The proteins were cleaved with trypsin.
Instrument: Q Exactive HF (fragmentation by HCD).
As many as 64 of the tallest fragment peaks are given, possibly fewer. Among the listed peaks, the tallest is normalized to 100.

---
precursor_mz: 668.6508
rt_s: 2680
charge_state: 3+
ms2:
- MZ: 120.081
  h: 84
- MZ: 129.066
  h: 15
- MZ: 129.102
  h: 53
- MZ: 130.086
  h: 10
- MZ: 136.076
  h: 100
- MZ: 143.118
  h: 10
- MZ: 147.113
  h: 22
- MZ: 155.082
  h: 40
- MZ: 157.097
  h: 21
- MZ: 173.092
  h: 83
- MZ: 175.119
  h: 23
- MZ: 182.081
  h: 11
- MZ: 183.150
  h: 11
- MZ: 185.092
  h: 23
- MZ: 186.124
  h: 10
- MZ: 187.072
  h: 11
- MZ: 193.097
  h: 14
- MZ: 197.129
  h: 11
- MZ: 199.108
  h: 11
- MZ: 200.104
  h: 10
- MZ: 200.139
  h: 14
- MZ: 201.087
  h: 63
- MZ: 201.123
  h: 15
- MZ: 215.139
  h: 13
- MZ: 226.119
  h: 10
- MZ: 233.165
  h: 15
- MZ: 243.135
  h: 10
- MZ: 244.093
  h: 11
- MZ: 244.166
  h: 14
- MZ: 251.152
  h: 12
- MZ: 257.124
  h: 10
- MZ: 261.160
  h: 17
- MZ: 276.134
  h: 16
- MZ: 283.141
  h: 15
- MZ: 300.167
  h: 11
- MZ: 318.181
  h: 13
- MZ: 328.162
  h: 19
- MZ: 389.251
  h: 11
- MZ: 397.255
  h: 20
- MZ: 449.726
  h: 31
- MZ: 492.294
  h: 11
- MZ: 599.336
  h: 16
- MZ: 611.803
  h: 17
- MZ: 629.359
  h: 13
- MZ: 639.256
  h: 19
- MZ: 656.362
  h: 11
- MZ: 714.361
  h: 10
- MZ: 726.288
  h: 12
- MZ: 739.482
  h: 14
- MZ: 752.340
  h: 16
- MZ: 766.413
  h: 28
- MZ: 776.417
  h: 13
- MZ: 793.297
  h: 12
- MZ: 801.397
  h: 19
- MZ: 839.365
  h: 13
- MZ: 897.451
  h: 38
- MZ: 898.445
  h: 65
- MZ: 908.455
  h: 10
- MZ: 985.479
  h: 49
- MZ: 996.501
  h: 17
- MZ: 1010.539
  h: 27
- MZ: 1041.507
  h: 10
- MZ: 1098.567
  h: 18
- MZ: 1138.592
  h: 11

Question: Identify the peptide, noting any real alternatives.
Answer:
1. AEEGYENLLSPSDMAHIK | 0.99

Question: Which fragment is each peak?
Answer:
* 147.113 = y1
* 397.255 = y3
* 599.336 = y5
* 300.167 = y5^2
* 714.361 = y6
* 801.397 = y7
* 898.445 = y8
* 449.726 = y8^2
* 985.479 = y9
* 1098.567 = y10
* 201.087 = b2
* 793.297 = b7
* 129.102 = y1-18
* 130.086 = y1-17
* 173.092 = a2
* 639.256 = PSDMAH internal
* 136.076 = imm(Y)

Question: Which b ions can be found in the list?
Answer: b2 and b7.

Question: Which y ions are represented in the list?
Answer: y1, y3, y5, y6, y7, y8, y9 and y10.

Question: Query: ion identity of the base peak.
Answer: m/z 136.076, ion imm(Y), the immonium ion of tyrosine.